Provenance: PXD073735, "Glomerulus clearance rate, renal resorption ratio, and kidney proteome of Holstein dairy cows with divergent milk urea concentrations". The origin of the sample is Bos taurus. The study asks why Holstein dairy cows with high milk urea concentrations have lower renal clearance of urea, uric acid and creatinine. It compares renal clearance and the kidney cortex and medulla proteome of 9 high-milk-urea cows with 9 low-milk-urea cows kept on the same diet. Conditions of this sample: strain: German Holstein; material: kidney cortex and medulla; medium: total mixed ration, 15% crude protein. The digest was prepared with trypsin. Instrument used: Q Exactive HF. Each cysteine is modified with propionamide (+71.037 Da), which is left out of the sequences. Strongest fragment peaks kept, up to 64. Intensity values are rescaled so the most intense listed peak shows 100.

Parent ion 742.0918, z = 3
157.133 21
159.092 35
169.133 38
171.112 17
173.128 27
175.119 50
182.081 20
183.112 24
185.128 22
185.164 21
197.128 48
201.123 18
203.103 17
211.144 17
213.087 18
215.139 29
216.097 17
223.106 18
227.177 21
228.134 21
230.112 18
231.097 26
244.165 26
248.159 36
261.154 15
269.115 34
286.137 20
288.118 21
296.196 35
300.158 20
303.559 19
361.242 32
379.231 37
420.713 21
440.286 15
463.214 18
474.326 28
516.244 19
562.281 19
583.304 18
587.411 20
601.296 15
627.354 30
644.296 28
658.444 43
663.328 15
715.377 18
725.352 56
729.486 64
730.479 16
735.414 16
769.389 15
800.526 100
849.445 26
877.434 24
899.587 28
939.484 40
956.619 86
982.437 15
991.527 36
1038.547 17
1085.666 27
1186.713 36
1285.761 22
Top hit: AASQGTQVPVVTEGVAAALLLTK
How sure: 0.99
PTMs: none
Monoisotopic mass: 2223.2474 Da
Intensity explained: 46%
Cleavages seen: 15 of 22
Protein match: Stalled ribosome sensor GCN1 (GCN1, A0A3Q1N191)
Position in protein: 490-512
Assigned peaks: 228.134 [int GVA], 230.112 [b3+], 248.159 [y2+], 286.137 [int EGV], 288.118 [int TEG], 296.196 [int VPV], 361.242 [y3+], 474.326 [y4+], 516.244 [b6+], 583.304 [int PVVTEG], 587.411 [y5+], 644.296 [b7+], 658.444 [y6+], 725.352 [b8-H2O+], 729.486 [y7+], 800.526 [y8+], 899.587 [y9+], 939.484 [b10+], 956.619 [y10+], 1038.547 [b11+], 1085.666 [y11+], 1186.713 [y12+], 1285.761 [y13+]